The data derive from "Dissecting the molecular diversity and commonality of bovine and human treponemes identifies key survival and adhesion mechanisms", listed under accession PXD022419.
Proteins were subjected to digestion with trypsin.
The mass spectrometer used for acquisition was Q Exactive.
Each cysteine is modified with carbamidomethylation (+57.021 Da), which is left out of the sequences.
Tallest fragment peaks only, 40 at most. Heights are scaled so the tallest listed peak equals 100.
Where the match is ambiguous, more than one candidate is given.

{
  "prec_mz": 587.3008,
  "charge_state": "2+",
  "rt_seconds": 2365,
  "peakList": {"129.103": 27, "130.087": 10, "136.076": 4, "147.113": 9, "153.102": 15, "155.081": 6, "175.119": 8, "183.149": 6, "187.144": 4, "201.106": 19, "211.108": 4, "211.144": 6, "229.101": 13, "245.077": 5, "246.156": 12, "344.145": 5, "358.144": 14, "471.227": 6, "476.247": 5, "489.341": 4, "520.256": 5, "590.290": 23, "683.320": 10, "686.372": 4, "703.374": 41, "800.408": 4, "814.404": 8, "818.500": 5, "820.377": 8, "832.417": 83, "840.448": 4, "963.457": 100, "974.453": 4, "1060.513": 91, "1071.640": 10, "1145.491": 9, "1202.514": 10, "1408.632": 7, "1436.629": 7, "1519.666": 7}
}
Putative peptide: IPMELNTEAR, 99%
Backbone bonds with an ion: 8 of 9 | Residues the ladder does not order: T7-E8
Matched peaks: y1 175.119, a2 183.149, int. PM-CO 201.106, b2 211.144, int. PM 229.101, y2 246.156, int. PME 358.144, b4 471.227, y4 476.247, y5 590.290, y6 703.374, y7-H2O 814.404, y7 832.417, y8 963.457, y9 1060.513
Likely interfering peptide: TKDEVLPGVETVTLKK, charge 3, m/z 586.34; its peaks: y1 147.113, y4 489.341, b6 686.372, y7 818.500, b8 840.448, y10 1071.640